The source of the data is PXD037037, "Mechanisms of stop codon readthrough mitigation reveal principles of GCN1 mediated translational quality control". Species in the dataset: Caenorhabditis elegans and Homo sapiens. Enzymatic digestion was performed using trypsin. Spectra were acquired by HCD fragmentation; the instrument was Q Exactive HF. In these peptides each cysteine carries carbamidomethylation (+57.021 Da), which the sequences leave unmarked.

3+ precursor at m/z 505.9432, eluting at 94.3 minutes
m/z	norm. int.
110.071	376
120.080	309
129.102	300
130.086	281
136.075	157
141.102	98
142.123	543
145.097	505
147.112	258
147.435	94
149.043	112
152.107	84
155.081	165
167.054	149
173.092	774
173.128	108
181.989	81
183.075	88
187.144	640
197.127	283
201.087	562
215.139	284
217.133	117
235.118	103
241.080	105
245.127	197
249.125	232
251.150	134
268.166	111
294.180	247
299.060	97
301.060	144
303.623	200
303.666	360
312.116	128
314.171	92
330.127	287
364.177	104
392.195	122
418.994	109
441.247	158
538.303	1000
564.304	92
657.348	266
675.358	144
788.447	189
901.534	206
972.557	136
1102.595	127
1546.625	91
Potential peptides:
1. ITAEEALLHPFFK (99%)
PTMs: none
Mass error: -3.7 ppm
Intensity explained: 71%
Bonds covered: 9 of 12
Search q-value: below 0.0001
From protein: Cell division cycle 7-related protein kinase (CDC7, O00311)
Protein positions: 558-570
Interpreted peaks:
110.071,H immonium
120.080,F immonium
129.102,y1-H2O
130.086,y1-NH3
145.097,internal TA-CO
147.112,y1
155.081,internal TA-H2O
173.092,internal TA
183.075,internal AE-H2O
187.144,a2
197.127,b2-H2O
201.087,internal AE
215.139,b2
217.133,internal PF-CO
235.118,internal HP
245.127,internal PF
251.150,internal LH
268.166,b3-H2O
294.180,y2
312.116,internal AEE-H2O
314.171,internal EAL
330.127,internal AEE
392.195,internal PFF
441.247,y3
538.303,y4
675.358,y5
788.447,y6
901.534,y7
972.557,y8